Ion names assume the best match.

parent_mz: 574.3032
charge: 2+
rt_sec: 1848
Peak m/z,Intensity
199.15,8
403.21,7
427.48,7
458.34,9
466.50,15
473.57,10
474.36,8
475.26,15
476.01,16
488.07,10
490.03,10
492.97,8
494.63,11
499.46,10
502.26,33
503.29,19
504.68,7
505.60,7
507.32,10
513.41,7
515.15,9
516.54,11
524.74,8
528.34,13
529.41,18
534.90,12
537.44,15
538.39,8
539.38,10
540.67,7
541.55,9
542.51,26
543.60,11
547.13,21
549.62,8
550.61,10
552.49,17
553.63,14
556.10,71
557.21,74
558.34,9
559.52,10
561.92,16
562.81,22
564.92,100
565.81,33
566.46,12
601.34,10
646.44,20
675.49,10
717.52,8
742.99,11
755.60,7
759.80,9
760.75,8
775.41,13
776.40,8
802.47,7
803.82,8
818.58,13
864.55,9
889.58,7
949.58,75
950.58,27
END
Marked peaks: y4 = 502.26, y5 = 601.34, y7 = 802.47, y8 = 949.58, y8++ = 475.26, y9++ = 524.74, b2 = 199.15, b5 = 547.13, b6 = 646.44, b5-H2O = 529.41, p-H2O++ = 564.92, y8 13C = 950.58
Interpretation: VVFSNVPEEK, almost certain
Mods: none
Theoretical neutral mass: 1146.5921 Da
Matched intensity: 33%
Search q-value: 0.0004
Neutral mass: 1146.592 Da

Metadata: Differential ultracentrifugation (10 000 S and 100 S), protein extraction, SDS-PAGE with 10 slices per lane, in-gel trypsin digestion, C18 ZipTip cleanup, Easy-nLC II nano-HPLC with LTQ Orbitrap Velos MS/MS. Enzymatic digestion was performed using trypsin. The spectra come from LTQ Orbitrap Velos, and fragmentation was by CID. MS2 resolution: low (0.5 m/z tolerance).